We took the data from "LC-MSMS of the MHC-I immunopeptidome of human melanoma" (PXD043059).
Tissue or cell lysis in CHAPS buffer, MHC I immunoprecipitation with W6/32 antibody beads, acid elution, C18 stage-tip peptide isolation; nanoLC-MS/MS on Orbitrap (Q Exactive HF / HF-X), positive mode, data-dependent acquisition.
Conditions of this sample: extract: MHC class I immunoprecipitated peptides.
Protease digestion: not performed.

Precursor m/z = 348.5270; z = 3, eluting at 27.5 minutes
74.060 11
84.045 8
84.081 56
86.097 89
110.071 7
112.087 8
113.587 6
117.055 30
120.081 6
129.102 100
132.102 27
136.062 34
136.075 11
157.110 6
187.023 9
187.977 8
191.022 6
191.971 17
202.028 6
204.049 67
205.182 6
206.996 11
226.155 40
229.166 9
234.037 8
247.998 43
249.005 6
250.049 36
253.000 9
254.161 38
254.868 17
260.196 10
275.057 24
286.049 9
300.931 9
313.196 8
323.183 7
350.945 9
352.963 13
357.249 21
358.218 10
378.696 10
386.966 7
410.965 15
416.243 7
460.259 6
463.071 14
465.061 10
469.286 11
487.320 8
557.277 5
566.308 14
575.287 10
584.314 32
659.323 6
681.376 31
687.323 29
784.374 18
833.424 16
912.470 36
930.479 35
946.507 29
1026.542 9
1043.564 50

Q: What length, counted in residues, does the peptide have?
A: Number of residues: 9.

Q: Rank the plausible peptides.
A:
1) RPSKDCPKL [high, 99%]

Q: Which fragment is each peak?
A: 84.08: immonium K-NH3, 86.10: immonium L/I, 112.09: immonium R-NH3, 132.10: y(1), 254.16: b(2), 260.20: y(2), 313.20: a(3), 323.18: b(3)-H2O, 357.25: y(3), 460.26: y(4), 469.29: b(4), 557.28: y(5)-H2O, 566.31: b(5)-H2O, 575.29: y(5), 584.31: b(5), 659.32: a(6), 687.32: b(6), 784.37: b(7), 912.47: b(8), 1043.56: p

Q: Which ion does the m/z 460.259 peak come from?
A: m/z 460.259, ion y(4), the last 4 residues (CPKL), charge 1+.

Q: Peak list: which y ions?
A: y1, y2, y3, y4 and y5.

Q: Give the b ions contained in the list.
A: b2, b4, b5, b6, b7 and b8.